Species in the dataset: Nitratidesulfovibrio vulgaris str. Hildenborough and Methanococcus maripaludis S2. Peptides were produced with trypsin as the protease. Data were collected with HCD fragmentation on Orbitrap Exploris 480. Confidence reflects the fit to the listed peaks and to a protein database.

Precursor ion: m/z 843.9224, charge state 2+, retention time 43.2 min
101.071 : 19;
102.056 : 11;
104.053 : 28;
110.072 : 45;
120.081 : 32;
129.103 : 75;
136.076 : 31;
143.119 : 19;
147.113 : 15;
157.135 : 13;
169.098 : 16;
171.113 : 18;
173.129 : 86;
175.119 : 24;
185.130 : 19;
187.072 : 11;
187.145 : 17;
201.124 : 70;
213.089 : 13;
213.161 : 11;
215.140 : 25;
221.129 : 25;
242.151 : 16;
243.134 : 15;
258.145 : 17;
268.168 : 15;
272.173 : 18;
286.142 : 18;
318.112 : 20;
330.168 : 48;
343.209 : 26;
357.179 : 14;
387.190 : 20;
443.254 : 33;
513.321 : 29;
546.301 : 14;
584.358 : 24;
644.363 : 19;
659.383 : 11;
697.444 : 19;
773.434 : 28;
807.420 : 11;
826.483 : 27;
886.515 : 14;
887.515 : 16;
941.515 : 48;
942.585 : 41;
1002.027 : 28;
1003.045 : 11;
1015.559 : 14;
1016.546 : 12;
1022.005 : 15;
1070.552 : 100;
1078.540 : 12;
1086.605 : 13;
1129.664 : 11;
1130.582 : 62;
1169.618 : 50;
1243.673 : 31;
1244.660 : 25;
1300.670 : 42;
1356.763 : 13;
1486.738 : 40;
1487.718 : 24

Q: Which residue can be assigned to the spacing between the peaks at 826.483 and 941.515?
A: The peaks are 115.032 apart, matching aspartate (D) with residue mass 115.027.

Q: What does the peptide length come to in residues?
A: Residues: 16.

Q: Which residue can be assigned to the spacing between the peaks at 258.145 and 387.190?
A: With a residue mass of 129.043, glutamate (E) matches the gap of 129.045.

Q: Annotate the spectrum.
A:
* 102.056 = imm E
* 104.053 = imm M
* 173.129 = a2
* 175.119 = y1
* 201.124 = b2
* 242.151 = int. LAG
* 258.145 = b3
* 272.173 = y2
* 286.142 = int. VGE
* 318.112 = int. GEM
* 343.209 = y3
* 387.190 = b4
* 513.321 = y5
* 584.358 = y6
* 697.444 = y7
* 826.483 = y8
* 941.515 = y9
* 1070.552 = y10
* 1169.618 = y11
* 1300.670 = y12
* 1486.738 = y14

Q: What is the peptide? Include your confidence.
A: {"TVGEMVEDELAGLAPR": 0.90}

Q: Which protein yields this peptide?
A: Glycerol-3-phosphate dehydrogenase [NAD(P)+] (gpsA, P61739, Nitratidesulfovibrio vulgaris), residues 114 to 129.

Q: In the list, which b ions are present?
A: b2, b3 and b4.

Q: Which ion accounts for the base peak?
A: You are looking at y10 at m/z 1070.552, which corresponds to the last 10 residues (EDELAGLAPR), charge 1+.

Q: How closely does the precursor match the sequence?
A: Expected m/z 843.9220; deviation +0.5 ppm.